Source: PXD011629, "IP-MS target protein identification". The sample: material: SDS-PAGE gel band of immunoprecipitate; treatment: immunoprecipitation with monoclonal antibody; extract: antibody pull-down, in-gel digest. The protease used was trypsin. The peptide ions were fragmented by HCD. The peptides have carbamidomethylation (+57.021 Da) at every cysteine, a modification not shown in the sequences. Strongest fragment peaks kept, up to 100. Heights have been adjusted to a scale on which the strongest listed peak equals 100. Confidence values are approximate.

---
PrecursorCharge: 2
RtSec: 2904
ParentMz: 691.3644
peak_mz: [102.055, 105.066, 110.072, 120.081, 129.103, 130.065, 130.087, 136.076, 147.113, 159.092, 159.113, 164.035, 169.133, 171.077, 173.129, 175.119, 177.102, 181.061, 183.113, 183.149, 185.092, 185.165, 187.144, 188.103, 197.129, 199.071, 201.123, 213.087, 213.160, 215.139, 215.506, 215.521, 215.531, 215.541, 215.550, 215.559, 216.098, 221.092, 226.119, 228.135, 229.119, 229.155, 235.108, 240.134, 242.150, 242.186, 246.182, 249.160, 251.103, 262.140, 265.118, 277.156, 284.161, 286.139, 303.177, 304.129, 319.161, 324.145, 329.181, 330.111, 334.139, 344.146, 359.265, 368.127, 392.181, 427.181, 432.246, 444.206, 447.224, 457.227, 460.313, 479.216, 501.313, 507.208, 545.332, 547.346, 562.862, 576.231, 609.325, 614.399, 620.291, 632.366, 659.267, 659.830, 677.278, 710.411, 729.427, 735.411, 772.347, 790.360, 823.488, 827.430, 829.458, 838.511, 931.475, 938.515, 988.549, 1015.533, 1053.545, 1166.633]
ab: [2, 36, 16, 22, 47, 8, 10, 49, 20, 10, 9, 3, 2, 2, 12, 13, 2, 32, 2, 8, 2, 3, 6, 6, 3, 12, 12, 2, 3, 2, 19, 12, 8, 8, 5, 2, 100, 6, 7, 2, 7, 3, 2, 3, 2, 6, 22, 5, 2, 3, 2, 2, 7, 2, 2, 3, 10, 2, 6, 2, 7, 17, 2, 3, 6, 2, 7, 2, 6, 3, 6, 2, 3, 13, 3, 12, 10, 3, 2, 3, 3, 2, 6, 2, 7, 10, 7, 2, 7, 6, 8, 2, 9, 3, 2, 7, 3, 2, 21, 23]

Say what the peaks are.
246.182 → y2 +KV
359.265 → y3 +I
460.313 → y4 +T
547.346 → y5 +S
710.411 → y6 +Y
823.488 → y7 +L
938.515 → y8 +D
1053.545 → y9 +D
1166.633 → y10 +I
216.098 → b2 +SQ
329.181 → b3 +I
444.206 → b4 +D
229.155 → y2-NH3
199.071 → b2-NH3
427.181 → b4-NH3
188.103 → a2
344.146 → internal IDD
392.181 → internal DLY
457.227 → internal IDDL
479.216 → internal DLYS
507.208 → internal DDLY
136.076 → immonium Y

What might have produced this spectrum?
SQIDDLYSTIKV (near certain)
Probable co-eluting peptide: YGM(+15.99)WHFLLGDK [z=2] - y1 147.113, b2 221.092, y2 262.140, y3 319.161, b3 368.127, y4 432.246, y5 545.332, y7 829.458, y8 1015.533